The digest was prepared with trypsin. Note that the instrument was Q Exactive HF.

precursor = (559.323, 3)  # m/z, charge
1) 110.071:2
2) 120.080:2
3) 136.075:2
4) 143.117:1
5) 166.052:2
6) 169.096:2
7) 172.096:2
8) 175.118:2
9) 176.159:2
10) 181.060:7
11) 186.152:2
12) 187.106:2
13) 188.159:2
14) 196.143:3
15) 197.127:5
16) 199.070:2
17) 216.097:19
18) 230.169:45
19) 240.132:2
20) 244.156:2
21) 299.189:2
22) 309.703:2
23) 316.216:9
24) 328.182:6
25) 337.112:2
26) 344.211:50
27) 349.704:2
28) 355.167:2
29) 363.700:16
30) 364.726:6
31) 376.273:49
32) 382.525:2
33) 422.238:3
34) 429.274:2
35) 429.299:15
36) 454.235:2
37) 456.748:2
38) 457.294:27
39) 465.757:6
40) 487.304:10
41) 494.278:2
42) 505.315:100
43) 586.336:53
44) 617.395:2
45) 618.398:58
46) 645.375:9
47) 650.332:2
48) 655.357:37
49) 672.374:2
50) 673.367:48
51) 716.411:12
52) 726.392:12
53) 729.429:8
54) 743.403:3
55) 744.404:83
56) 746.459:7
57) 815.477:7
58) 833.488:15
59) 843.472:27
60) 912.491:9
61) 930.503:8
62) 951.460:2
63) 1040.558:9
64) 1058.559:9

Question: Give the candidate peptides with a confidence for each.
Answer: (+229.16)-NLESAVSQIEK(+229.16), 99%

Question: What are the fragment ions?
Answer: 376.273 = y1 +K(+229.16), 505.315 = y2 +E, 618.398 = y3 +I, 309.703 = y3++, 746.459 = y4 +Q, 833.488 = y5 +S, 344.211 = b1 +(+229.16)-N, 457.294 = b2 +L, 586.336 = b3 +E, 673.367 = b4 +S, 744.404 = b5 +A, 843.472 = b6 +V, 930.503 = b7 +S, 1058.559 = b8 +Q, 487.304 = y2-H2O, 244.156 = y2-H2O++, 729.429 = y4-NH3, 364.726 = y4-H2O++, 815.477 = y5-H2O, 655.357 = b4-H2O, 726.392 = b5-H2O, 912.491 = b7-H2O, 1040.558 = b8-H2O, 316.216 = a1, 429.299 = a2, 645.375 = a4, 716.411 = a5, 169.096 = int(VS-H2O), 187.106 = int(VS), 216.097 = int(SQ), 230.169 = cleaved tag